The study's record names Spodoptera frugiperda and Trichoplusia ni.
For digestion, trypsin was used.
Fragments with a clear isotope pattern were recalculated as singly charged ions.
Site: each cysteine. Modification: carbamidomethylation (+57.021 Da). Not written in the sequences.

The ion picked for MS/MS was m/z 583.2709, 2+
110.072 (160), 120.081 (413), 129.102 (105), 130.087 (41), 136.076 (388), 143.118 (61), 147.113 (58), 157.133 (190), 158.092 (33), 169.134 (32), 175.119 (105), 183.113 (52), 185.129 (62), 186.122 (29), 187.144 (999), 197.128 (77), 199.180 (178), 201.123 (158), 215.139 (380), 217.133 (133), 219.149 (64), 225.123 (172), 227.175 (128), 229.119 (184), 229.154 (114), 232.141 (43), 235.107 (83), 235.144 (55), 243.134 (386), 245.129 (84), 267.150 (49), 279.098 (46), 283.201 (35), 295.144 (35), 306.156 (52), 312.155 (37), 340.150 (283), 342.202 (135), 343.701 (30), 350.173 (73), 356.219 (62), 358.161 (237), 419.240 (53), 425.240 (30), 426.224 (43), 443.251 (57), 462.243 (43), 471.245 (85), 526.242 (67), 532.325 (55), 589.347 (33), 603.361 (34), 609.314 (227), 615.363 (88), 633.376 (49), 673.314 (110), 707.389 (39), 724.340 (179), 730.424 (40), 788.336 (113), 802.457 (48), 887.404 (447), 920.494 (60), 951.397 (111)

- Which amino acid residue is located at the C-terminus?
  R, arginine.

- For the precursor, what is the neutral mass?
  1164.527 Da, obtained as 2 × (m/z − 1.00728).

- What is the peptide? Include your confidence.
  TLYDFFM(+15.99)GR
Posterior probability: 99%
Lower-ranked matches: none in contention

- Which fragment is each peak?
  175.119 is y1, 232.141 is y2, 526.242 is y4, 673.314 is y5, 788.336 is y6, 951.397 is y7, 215.139 is b2, 158.092 is y1-NH3, 462.243 is y4-CH4SO, 609.314 is y5-CH4SO, 724.340 is y6-CH4SO, 887.404 is y7-CH4SO, 197.128 is b2-H2O, 187.144 is a2, 120.081 is immonium F, 136.076 is immonium Y

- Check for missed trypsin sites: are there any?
  No site was missed.

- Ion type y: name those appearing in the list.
  y1, y2, y4, y5, y6 and y7.

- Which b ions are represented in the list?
  b2.

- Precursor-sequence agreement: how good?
  The theoretical m/z is 583.2710, which gives an error of -0.1 ppm.